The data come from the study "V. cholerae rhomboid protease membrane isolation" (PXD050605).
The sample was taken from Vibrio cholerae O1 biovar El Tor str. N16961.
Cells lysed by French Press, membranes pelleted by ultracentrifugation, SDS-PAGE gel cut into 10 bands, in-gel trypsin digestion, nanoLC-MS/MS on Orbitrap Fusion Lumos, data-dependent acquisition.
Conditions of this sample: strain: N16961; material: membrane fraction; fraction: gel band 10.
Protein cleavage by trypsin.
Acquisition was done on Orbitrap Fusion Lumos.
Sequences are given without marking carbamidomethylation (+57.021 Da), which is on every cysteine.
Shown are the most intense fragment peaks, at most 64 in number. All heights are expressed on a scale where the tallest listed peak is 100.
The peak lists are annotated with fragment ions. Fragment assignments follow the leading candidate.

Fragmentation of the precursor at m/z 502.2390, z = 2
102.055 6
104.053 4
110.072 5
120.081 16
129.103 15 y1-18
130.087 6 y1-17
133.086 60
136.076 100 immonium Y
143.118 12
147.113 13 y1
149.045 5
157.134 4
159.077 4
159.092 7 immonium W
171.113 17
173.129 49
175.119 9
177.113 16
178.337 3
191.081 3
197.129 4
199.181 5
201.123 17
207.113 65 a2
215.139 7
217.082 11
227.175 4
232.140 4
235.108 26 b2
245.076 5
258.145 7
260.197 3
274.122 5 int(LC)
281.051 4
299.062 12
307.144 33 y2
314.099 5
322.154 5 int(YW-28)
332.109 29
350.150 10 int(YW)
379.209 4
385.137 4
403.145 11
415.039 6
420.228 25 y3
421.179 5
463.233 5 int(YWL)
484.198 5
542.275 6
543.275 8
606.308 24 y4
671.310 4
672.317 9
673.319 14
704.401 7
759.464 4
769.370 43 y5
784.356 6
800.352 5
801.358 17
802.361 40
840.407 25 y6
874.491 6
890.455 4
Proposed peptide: YAYWLCK [0.99]
Mods: only the fixed ones | Calculated mass: 1002.4633 Da | Intensity explained: 45% | Backbone bonds with an ion: 6 of 6 | Protein: RNA polymerase sigma factor (VC_1045, Q9KT60) | Observed mass: 1002.463 Da